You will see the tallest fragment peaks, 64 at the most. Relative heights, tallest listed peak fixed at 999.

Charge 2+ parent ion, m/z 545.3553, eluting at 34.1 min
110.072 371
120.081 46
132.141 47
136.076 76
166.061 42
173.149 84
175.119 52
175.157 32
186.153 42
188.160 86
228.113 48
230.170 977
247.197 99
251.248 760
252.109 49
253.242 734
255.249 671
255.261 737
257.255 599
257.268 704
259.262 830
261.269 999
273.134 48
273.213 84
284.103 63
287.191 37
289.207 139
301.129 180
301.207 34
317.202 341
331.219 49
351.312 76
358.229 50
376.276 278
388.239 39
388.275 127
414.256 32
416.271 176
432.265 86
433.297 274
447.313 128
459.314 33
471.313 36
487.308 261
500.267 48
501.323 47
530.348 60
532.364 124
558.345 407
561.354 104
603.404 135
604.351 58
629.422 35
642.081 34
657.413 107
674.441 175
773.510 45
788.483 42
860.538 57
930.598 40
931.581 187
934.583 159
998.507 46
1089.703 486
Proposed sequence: [+229.1629]-SVAAVGK[+229.1629]
Confidence in the match: almost certain
Modifications: a TMT 6/10/11-plex tag on the N-terminus and a TMT 6/10/11-plex tag on K7 | Elemental formula: C43[13C]8H90N10[15N]2O13 | Theoretical neutral mass: 1088.6959 Da | Matched intensity: 32% | Backbone bonds with an ion: 6 of 6 | Protein match: HMG box domain-containing protein (KIW84_043169, A0A9D4XEY5) | Precursor neutral mass: 1088.696 Da
Interpreted peaks: whole tag = 230.170, a1 = 289.207, b1 = 317.202, y1 = 376.276, a2 = 388.275, b2 = 416.271, y2 = 433.297, a3 = 459.314, b3 = 487.308, a4 = 530.348, y3 = 532.364, b4 = 558.345, y4 = 603.404, a5 = 629.422, b5 = 657.413, y5 = 674.441, y6 = 773.510, prec = 1089.703

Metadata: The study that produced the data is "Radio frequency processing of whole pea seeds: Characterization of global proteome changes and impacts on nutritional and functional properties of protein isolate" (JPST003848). Species: Lathyrus oleraceus subsp. oleraceus. The sample: material: seed protein isolate. Digestion protease: trypsin. Mass spectrometer: Q Exactive.